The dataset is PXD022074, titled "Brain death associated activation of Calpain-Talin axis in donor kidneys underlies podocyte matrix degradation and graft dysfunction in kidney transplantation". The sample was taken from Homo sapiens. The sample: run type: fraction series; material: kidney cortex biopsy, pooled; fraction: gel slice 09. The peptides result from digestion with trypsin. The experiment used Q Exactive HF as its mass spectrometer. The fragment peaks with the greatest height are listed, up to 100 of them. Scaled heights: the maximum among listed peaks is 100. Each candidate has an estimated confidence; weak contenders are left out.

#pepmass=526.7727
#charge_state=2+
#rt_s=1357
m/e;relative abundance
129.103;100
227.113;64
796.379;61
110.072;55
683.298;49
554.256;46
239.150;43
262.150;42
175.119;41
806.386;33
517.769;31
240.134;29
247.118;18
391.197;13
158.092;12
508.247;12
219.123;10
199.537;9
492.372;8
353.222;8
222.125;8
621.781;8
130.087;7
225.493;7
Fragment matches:
ion	m/z
y6	796.379
y5	683.298
y4	554.256
b2-H2O	239.150
y2	262.150
y1	175.119
precursor-H2O++	517.769
b2-NH3	240.134
y3	391.197
y1-NH3	158.092
b3-NH3	353.222
ID: QKIEYESR (firm)
Chemical formula: C45H73N13O16
Monoisotopic mass: 1051.5298 Da
Precursor mass error: +1.0 ppm
Intensity explained: 52%
Backbone bonds with an ion: 6 of 7
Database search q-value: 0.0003
Protein: Rho GTPase-activating protein 24 (ARHGAP24, Q8N264)
Neutral mass: 1051.531 Da
Order not fixed by the main ion series: Q1-K2